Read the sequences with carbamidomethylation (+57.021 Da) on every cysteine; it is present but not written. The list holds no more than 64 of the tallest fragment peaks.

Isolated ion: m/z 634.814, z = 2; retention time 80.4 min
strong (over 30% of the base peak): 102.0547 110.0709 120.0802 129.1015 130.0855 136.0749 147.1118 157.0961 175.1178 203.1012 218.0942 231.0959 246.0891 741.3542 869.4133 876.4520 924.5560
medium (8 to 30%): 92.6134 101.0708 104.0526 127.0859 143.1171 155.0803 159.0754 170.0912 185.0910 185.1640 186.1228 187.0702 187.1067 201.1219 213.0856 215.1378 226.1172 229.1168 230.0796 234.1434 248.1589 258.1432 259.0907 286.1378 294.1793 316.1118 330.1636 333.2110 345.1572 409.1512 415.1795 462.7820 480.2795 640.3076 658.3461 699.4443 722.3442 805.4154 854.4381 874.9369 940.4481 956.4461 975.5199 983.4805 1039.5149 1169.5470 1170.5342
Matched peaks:
  102.0547 immonium E
  120.0802 immonium F
  129.1015 a2
  130.0855 y1-NH3
  147.1118 y1
  157.0961 b2
  234.1434 y2
  258.1432 a3
  286.1378 b3
  316.1118 internal-GEE
  333.2110 y3
  409.1512 internal-TCF
  415.1795 b4
  480.2795 y4
  640.3076 y5
  741.3542 y6
  854.4381 y7
  983.4805 y8
  1169.5470 y10
Candidate peptides:
* VGEEITCFVSK, 99%
PTMs: only the fixed ones; Calculated mass: 1267.6118 Da; Cleavages seen: 10 of 10; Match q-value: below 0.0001; Protein: Protein RRP5 homolog (PDCD11, A0A671UAU2); Residues the ladder does not order: none

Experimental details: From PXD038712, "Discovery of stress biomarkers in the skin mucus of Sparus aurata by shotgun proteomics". In terms of species, the sample is from Sparus aurata. Recorded for this sample: material: skin mucus; treatment: repeated net-handling. Protease used: trypsin. Mass spectrometer used: Q Exactive.